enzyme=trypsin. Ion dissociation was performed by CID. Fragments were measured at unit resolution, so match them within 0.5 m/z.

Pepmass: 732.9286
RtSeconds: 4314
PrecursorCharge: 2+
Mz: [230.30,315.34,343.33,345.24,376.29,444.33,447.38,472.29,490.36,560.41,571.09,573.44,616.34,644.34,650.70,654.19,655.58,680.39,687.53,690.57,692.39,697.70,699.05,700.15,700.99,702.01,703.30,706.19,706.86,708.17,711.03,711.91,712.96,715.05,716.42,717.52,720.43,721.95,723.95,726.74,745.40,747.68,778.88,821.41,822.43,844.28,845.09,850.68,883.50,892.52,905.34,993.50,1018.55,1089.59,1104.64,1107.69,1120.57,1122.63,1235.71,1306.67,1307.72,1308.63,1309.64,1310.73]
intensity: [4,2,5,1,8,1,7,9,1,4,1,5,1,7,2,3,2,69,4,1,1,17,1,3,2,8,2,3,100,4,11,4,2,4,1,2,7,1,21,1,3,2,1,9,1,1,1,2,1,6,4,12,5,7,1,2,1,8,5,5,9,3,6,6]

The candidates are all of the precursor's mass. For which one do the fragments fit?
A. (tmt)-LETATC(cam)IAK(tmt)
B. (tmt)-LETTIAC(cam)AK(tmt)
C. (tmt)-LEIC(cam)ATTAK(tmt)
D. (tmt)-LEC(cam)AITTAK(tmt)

Answer: A
Number of matched b and y ions: 16 for A, 10 for B, 10 for C and 9 for D.

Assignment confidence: confident
What each peak is:
| m/z | ion |
|---|---|
| 315.34 | a1+ |
| 343.33 | b1+ |
| 376.29 | y1+ |
| 447.38 | y2+ |
| 472.29 | b2+ |
| 560.41 | y3+ |
| 573.44 | b3+ |
| 644.34 | b4+ |
| 720.43 | y4+ |
| 723.95 | prec-H2O++ |
| 745.40 | b5+ |
| 821.41 | y5+ |
| 822.43 | y5+ isotope |
| 892.52 | y6+ |
| 905.34 | b6+ |
| 993.50 | y7+ |
| 1018.55 | b7+ |
| 1089.59 | b8+ |
| 1122.63 | y8+ |